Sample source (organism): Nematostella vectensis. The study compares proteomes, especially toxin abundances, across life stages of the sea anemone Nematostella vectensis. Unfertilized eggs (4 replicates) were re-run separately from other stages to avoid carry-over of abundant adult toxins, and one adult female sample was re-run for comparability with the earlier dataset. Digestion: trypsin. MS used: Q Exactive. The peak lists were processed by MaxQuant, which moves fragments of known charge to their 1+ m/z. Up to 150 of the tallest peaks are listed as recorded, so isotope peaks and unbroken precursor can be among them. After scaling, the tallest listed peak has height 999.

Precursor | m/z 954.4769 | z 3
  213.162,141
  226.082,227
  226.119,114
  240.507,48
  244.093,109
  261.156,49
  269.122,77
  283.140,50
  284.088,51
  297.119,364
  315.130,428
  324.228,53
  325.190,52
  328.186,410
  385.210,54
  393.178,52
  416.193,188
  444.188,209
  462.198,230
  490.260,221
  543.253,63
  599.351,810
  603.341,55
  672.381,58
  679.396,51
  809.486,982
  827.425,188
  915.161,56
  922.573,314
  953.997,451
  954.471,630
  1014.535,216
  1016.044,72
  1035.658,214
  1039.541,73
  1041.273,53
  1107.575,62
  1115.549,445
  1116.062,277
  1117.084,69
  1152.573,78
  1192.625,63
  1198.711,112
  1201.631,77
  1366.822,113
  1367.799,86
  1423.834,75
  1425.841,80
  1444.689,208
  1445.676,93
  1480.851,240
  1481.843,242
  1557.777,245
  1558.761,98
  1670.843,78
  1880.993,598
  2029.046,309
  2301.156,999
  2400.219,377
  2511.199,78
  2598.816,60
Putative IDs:
#1 ENAFVASDFPLILSLENHC[Carbamidomethyl]TISQQK, probability 99%
PTMs: carbamidomethylation on C19 | Explained intensity: 47% | Backbone bonds with an ion: 12 of 24 | Species: Nematostella vectensis | Precursor neutral mass: 2860.409 Da
Ions assigned: 490.260: y_4 | 603.341: y_5 | 1444.689: y_12 | 1557.777: y_13 | 1670.843: y_14 | 1880.993: y_16 | 1014.535: y_17++ | 1115.549: y_19++ | 2301.156: y_20 | 2400.219: y_21 | 244.093: b_2 | 315.130: b_3 | 462.198: b_4 | 827.425: y_14-NH3++ | 226.082: b_2-H2O | 297.119: b_3-H2O | 444.188: b_4-H2O | 543.253: b_5-H2O | 954.471: prec+++ | 324.228: internal-PLI